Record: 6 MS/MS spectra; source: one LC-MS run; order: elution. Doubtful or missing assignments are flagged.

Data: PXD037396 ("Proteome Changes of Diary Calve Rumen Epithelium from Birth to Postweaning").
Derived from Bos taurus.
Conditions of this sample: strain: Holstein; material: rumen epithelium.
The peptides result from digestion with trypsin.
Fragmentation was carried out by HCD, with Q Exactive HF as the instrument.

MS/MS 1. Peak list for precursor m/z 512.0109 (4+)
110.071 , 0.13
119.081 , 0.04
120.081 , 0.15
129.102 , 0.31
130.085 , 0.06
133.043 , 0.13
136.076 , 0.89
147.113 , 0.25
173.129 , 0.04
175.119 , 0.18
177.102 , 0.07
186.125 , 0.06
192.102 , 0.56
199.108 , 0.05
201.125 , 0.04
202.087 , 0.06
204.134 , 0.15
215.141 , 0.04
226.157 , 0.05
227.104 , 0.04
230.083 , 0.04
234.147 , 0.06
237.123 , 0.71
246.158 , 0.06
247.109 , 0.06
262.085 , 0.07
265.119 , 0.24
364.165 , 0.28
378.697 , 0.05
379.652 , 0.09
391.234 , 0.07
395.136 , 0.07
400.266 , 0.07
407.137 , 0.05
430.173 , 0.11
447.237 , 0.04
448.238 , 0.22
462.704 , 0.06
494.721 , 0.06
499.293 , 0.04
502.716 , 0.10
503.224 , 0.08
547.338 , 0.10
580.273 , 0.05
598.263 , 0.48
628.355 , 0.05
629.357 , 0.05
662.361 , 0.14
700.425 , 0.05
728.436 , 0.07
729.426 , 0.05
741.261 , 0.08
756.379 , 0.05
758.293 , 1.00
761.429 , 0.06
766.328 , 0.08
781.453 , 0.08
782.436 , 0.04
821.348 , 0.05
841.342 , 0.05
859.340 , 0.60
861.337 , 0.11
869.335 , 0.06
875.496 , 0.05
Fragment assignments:
120.08	imm F
175.12	y1+
186.13	b2+
378.70	b7++
400.27	y3+
547.34	y4+
662.36	y5+
761.43	y6+
Leading candidate: GKKPTEDPTNDTVDFPKR
Reliability: 0.90
Likely interfering peptide: YTC[+57.0215]SFC[+57.0215]GK (2+), giving y1+ 147.11, y2+ 204.13, b2+ 265.12, y3+ 364.17, y5+ 598.26, y6+ 758.29, y7+ 859.34

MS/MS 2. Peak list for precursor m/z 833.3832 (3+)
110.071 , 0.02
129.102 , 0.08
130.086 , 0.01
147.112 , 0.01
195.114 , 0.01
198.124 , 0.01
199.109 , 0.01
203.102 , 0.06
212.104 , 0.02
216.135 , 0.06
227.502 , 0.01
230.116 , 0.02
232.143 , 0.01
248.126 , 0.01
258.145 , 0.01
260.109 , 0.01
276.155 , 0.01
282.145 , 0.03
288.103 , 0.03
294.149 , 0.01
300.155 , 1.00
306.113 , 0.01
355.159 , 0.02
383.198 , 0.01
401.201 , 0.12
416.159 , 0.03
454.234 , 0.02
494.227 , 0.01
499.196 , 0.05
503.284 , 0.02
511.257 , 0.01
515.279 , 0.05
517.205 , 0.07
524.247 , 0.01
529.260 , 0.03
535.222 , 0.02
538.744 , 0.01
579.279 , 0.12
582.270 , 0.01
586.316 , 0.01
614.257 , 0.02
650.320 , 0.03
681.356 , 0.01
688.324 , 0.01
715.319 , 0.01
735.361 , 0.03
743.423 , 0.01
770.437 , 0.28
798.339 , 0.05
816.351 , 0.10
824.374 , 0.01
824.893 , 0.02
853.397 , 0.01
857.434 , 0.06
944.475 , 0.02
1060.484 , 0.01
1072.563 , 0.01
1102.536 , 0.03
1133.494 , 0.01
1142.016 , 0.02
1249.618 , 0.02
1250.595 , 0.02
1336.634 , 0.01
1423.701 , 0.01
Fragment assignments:
110.07	imm H
129.10	y1-H2O+
130.09	y1-NH3+
147.11	y1+
198.12	b2-H2O+
199.11	b2-NH3+
216.14	b2+
258.15	y2-H2O+
276.16	y2+
494.23	b4+
503.28	y4+
857.43	y8+
944.48	y9+
1060.48	y21++
1102.54	y11+
1133.49	y22-NH3++
1142.02	y22++
1249.62	y12+
1336.63	y13+
Leading candidate: SKYDSNVSGHSSFGTSPAADNLEK
Reliability: 0.90

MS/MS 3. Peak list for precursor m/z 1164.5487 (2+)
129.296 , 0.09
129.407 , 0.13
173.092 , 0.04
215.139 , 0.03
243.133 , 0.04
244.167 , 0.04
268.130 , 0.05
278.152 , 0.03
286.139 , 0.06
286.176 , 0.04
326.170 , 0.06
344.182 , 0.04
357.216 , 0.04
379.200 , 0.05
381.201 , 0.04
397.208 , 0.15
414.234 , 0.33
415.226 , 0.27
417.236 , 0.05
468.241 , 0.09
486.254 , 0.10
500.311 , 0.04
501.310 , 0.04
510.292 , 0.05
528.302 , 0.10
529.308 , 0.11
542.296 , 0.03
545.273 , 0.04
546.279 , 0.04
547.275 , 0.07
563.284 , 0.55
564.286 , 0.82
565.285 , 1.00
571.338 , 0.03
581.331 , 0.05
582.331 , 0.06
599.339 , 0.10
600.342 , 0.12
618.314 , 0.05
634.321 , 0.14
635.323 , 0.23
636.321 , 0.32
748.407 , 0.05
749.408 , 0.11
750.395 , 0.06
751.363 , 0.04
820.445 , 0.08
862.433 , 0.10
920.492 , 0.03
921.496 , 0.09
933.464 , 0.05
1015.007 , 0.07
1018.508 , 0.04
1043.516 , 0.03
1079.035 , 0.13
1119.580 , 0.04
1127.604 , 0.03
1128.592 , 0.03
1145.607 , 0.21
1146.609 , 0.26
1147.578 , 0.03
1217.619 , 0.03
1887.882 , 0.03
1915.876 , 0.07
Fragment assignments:
357.22	y3-H2O+
862.43	y8+
933.46	y9+
1217.62	y13+
Leading candidate: YLSSASSGETQGGAVAPMTGTVEK
Reliability: 0.60
Other possibilities: another sequence or form (0.40)

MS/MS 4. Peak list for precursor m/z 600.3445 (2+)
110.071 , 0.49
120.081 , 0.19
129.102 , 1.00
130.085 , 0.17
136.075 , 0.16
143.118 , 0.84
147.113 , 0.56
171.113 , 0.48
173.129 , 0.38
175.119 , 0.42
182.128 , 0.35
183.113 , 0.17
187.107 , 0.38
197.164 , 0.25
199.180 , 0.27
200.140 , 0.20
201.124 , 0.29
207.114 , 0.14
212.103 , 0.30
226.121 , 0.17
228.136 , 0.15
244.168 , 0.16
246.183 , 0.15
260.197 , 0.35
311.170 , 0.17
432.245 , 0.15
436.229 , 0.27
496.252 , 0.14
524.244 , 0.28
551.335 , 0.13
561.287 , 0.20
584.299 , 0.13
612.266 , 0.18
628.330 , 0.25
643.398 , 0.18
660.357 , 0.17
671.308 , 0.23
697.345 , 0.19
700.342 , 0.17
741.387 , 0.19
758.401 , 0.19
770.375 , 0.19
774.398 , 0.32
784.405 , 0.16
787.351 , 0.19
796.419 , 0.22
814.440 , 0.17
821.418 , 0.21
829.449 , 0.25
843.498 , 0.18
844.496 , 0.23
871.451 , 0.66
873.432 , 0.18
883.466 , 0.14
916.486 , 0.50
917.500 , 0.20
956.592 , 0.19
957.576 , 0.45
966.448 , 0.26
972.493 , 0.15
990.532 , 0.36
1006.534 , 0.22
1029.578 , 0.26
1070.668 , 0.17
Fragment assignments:
110.07	imm H
120.08	imm F
129.10	y1-H2O+
130.09	y1-NH3+
143.12	a2+
147.11	y1+
171.11	b2+
246.18	y2+
643.40	y5+
741.39	y6-NH3+
829.45	y7+
916.49	y8+
1029.58	y9+
Leading candidate: GILSADHLFVK
Reliability: 0.99

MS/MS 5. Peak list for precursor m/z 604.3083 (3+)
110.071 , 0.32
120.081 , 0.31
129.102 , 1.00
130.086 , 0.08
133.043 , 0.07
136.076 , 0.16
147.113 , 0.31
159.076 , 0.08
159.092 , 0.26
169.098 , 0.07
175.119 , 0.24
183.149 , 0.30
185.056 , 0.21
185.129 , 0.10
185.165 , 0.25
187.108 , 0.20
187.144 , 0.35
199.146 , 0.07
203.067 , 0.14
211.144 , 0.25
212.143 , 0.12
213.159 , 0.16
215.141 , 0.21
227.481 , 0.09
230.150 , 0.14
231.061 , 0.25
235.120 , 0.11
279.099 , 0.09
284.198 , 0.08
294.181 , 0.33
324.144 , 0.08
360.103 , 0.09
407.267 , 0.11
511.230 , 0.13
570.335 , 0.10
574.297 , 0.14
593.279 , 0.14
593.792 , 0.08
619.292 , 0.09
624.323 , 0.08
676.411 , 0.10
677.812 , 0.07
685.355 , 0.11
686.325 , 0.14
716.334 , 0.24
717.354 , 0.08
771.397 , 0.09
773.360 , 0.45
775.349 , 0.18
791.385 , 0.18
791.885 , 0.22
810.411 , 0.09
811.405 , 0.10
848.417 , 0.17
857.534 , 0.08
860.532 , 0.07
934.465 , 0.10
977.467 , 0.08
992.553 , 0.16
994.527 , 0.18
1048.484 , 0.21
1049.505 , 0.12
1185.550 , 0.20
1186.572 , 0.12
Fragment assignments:
110.07	imm H
120.08	imm F
129.10	y1-H2O+
130.09	y1-NH3+
133.04	imm C(cam)
136.08	imm Y
147.11	y1+
159.09	imm W
212.14	b2-H2O+
230.15	b2+
294.18	y2+
511.23	y4+
593.28	y9++
624.32	y5+
677.81	y10-NH3++
686.33	y10++
771.40	y6+
791.39	y12++
791.89	y12++ M+1
934.47	y7+
1048.48	y8+
1185.55	y9+
Leading candidate: TKPLWHNYFLC[+57.0215]GFK
Reliability: 0.99
Likely interfering peptide: DDEYDYLFK (2+), giving b2+ 231.06, b3+ 360.10, y3+ 407.27, y5+ 685.36, y6+ 848.42, y7+ 977.47

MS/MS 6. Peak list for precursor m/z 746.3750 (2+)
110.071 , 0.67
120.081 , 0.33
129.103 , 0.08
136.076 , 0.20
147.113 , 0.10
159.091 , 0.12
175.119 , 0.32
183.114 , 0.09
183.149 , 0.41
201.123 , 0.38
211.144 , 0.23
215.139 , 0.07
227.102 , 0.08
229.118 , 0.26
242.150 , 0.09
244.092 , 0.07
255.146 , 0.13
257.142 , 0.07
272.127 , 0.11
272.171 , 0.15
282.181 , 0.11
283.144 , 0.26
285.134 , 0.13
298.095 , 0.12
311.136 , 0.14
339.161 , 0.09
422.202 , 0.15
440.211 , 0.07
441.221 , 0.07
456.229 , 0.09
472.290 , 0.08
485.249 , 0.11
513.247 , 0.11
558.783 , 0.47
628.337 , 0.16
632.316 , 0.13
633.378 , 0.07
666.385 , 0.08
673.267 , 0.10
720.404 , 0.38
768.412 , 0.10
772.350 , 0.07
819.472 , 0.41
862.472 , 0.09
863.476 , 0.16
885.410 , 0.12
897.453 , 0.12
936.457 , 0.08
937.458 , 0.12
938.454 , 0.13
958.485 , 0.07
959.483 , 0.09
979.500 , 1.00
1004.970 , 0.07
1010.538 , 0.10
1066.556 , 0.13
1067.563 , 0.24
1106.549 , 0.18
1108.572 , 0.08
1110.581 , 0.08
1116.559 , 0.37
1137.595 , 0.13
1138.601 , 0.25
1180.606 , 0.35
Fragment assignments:
110.07	imm H
120.08	imm F
175.12	y1+
183.15	internal-LP-CO
201.12	a2+
211.14	internal-LP
215.14	internal-TL
229.12	b2+
255.15	y2-NH3+
272.17	y2+
285.13	internal-FH
298.10	internal-HC[+57.0215]
485.25	a4+
513.25	b4+
558.78	y9++
632.32	y10++
633.38	y5+
720.40	y6+
772.35	b6+
819.47	y7+
979.50	y8+
1116.56	y9+
Leading candidate: DLFHC[+57.0215]VSFTLPR
Reliability: 0.99